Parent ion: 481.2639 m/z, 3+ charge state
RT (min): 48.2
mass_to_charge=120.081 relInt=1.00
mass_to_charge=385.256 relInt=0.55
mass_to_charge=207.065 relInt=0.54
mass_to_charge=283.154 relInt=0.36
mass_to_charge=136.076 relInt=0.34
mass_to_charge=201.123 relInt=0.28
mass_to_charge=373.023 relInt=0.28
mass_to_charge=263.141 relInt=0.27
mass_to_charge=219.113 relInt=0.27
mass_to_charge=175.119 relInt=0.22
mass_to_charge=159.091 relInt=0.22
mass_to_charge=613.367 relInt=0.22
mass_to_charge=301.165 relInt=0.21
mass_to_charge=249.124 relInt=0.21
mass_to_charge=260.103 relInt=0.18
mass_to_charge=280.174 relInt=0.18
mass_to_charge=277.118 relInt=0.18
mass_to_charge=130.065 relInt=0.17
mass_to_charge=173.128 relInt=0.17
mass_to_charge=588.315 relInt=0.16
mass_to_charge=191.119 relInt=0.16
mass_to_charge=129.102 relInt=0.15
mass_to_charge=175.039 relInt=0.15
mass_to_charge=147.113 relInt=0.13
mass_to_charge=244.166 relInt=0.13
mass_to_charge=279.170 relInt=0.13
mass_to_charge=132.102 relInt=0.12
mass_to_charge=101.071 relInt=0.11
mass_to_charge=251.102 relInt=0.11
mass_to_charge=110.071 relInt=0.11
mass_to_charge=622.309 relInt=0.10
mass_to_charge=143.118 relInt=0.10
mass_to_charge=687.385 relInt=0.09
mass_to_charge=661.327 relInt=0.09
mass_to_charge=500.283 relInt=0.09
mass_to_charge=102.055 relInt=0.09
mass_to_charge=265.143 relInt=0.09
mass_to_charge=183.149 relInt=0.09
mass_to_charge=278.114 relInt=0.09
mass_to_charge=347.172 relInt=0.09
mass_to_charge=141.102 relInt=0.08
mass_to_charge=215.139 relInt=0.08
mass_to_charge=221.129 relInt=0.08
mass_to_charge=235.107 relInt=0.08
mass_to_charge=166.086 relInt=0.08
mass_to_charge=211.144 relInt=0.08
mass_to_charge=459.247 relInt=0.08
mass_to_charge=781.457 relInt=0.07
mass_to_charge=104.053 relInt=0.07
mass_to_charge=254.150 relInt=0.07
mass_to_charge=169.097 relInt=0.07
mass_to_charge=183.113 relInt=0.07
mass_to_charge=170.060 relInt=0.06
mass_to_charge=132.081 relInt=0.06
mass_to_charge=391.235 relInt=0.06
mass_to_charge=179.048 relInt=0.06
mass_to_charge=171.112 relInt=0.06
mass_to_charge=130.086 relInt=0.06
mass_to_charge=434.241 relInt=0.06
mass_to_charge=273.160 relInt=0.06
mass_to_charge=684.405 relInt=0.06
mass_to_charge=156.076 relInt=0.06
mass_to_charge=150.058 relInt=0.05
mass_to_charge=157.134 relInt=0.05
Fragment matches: 101.071 -> imm(Q) | 120.081 -> imm(F) | 175.119 -> y1 | 191.119 -> a2 | 219.113 -> b2 | 347.172 -> b3 | 385.256 -> y3 | 391.235 -> y7++ | 500.283 -> y4 | 613.367 -> y5 | 661.327 -> b6 | 684.405 -> y6 | 781.457 -> y7
Assignment: FAQVTNPAIDPLR
Conf.: almost certain, 99%
Close rivals: none close
Formula: C65H104N18O19
Calculated mass: 1440.7725 Da
Intensity explained: 30%
Bonds covered: 8 of 12
Observed mass: 1440.770 Da
Residues whose order the peaks leave open: F1-A2, V4-N6, P11-L12

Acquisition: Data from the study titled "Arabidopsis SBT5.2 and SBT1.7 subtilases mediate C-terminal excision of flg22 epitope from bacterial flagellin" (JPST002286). Recorded for this sample: organism: Arabidopsis thaliana; strain: Columbia; material: leaf apoplastic fluid; genotype: wild type; extract: Lys-C/trypsin digest. Cleavage enzyme: trypsin. Peptides were fragmented with HCD and the spectra were recorded on Q Exactive.